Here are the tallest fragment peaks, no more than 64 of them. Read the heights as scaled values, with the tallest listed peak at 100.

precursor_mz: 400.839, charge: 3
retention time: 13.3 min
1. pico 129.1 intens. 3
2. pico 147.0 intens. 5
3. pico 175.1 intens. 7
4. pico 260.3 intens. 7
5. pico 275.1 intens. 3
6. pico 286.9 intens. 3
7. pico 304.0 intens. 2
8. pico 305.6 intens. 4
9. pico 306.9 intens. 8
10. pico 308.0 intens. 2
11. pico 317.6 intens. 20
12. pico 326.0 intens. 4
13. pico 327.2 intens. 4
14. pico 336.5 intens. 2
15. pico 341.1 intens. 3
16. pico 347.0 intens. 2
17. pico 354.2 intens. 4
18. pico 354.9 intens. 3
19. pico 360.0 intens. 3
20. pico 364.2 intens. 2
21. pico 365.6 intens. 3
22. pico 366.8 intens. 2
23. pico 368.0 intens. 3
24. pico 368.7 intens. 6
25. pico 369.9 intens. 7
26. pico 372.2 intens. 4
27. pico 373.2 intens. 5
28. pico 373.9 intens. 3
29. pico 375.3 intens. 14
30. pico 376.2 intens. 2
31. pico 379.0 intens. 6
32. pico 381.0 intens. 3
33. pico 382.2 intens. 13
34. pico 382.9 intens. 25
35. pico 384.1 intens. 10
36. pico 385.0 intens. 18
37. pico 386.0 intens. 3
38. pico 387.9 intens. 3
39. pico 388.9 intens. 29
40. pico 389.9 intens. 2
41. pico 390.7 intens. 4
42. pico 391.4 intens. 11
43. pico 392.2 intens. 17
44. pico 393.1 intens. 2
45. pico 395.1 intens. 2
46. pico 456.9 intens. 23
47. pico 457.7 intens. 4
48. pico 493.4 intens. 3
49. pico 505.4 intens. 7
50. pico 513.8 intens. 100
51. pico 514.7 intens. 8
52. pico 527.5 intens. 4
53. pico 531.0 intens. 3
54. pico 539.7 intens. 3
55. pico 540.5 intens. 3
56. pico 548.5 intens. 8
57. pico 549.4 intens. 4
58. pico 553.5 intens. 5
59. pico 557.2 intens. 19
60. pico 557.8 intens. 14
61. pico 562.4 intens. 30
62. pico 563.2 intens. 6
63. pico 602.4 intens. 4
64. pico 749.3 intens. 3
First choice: SSNYDDDEKK
Match probability: 99%
Elemental formula: C48H73N13O23
Calculated monoisotopic mass: 1199.4942 Da
Cleavages seen: 5 of 9
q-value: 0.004
Observed mass: 1199.495 Da
Residues whose order the peaks leave open: D6-K10
Labelled peaks:
m/z 175.1: b2+
m/z 317.6: y5++
m/z 375.3: y6++
m/z 456.9: y7++
m/z 513.8: y8++
m/z 557.2: y9++
m/z 749.3: y6+

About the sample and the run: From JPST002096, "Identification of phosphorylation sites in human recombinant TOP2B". The biological source of the sample is Homo sapiens. Sample details: strain: HEK293 (protein source); material: recombinant deubiquitinated TOP2B protein, gel band; method: nano C18 LC-MS/MS, LTQ-Orbitrap Velos Pro, CID top-10. Proteins were subjected to digestion with trypsin. The fragmentation method was CID. MS2 resolution: low (0.5 m/z tolerance).